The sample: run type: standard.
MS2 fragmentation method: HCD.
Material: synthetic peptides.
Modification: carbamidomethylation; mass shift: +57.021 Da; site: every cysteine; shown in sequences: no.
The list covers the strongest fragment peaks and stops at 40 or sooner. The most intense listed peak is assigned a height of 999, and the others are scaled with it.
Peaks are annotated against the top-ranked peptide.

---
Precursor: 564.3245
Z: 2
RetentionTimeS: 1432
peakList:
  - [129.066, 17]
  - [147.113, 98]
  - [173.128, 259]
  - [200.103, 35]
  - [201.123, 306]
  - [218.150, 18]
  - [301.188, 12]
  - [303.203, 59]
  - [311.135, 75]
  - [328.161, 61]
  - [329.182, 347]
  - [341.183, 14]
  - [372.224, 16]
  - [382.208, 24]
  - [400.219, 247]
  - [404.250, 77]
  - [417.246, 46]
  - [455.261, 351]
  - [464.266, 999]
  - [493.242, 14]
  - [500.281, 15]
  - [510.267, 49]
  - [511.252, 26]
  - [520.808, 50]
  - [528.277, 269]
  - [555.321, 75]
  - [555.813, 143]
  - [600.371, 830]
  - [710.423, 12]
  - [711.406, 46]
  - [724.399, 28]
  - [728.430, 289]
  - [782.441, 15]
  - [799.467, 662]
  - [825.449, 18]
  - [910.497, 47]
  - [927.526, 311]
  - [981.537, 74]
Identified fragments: y9(2+) (464.266); y6 (600.371); y8 (799.467); y9-H2O(2+) (455.261); b3 (329.182); y9 (927.526); b2 (201.123); y7 (728.430); b5 (528.277); a2 (173.128); b4 (400.219); prec-NH3(2+) (555.813); y1 (147.113); y4 (404.250); prec-H2O(2+) (555.321); b10 (981.537); QAQ internal (328.161); y3 (303.203); y10(2+) (520.808); b5-H2O (510.267); y9-NH3 (910.497); y7-NH3 (711.406); QA internal (200.103); b7 (724.399); b5-NH3 (511.252); b4-H2O (382.208); b8 (825.449); a4 (372.224); a5 (500.281); y8-NH3 (782.441); a3 (301.188); y7-H2O (710.423)
Proposed peptides:
  SLQAQPVTGVK - confident, 99%
Modifications: none
Formula: C49H86N14O16
Error: -0.2 ppm
Precursor neutral mass: 1126.634 Da
Residues the ladder does not order: P6-V7, G9-V10